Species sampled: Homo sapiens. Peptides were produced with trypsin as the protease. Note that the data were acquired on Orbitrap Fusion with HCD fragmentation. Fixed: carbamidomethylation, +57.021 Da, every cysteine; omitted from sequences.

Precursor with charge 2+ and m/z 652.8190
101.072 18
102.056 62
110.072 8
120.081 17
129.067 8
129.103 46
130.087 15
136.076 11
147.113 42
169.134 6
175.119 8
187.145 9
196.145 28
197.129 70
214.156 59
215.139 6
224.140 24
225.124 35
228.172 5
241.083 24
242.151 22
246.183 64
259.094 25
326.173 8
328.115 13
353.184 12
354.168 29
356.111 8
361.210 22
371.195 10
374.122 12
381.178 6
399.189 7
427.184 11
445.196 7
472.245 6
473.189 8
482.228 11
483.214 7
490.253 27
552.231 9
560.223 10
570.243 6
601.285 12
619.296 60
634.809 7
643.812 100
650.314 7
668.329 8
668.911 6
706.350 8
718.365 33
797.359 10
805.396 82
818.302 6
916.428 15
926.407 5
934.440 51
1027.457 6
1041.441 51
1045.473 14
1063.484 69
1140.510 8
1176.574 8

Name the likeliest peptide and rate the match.
QLEESVEEDVK, 0.99

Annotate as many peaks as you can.
101.072: a1 | 102.056: immonium E | 129.103: y1-H2O | 130.087: y1-NH3 | 147.113: y1 | 214.156: a2 | 224.140: b2-H2O | 225.124: b2-NH3 | 228.172: y2-H2O | 241.083: int(EE-H2O) | 242.151: b2 | 246.183: y2 | 259.094: int(EE) | 353.184: b3-H2O | 354.168: b3-NH3 | 356.111: int(EED-H2O) | 361.210: y3 | 371.195: b3 | 374.122: int(EED) | 445.196: int(EESV) | 472.245: y4-H2O | 473.189: int(VEED) | 482.228: b4-H2O | 483.214: b4-NH3 | 490.253: y4 | 570.243: b5-NH3 | 601.285: y5-H2O | 619.296: y5 | 643.812: parent-H2O(2+) | 668.329: b6-H2O | 718.365: y6 | 805.396: y7 | 916.428: y8-H2O | 926.407: b8-H2O | 934.440: y8 | 1041.441: b9-H2O | 1045.473: y9-H2O | 1063.484: y9 | 1140.510: b10-H2O | 1176.574: y10

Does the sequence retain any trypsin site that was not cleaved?
No missed cleavages.